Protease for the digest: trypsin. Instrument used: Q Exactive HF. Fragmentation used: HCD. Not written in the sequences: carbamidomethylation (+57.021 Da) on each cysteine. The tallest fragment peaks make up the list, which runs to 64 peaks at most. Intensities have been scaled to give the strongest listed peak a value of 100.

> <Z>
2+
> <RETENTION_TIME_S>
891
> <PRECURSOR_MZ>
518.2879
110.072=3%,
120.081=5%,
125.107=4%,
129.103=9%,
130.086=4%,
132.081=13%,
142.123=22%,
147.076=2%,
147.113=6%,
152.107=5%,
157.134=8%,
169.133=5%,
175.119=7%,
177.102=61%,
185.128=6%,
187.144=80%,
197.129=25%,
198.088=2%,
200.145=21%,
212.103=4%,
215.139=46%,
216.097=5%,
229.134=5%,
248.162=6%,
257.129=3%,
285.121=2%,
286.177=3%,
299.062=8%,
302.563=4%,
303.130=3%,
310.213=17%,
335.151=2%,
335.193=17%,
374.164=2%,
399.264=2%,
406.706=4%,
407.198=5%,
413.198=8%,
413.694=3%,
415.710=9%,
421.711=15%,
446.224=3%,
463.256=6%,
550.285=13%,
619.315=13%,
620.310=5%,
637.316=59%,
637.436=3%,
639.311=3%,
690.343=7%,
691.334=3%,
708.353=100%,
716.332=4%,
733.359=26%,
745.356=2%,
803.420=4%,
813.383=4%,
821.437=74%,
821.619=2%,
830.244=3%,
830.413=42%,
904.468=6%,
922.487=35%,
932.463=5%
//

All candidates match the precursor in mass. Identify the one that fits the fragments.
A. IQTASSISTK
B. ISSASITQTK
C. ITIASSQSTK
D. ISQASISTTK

ITIASSQSTK, choice C.

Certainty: 99%
Assigned peaks: 129.103 is y_1-H2O; 130.086 is y_1-NH3; 147.113 is y_1; 157.134 is int(IA-CO); 185.128 is int(IA); 187.144 is a_2; 197.129 is b_2-H2O; 198.088 is int(SQ-H2O); 215.139 is b_2; 216.097 is int(SQ); 248.162 is y_2; 285.121 is int(SSQ-H2O); 286.177 is int(TIA); 303.130 is int(SSQ); 310.213 is b_3-H2O; 335.193 is y_3; 399.264 is b_4; 446.224 is y_4-NH3; 463.256 is y_4; 550.285 is y_5; 637.316 is y_6; 690.343 is y_7-H2O; 691.334 is y_7-NH3; 708.353 is y_7; 803.420 is y_8-H2O; 821.437 is y_8; 904.468 is y_9-H2O; 922.487 is y_9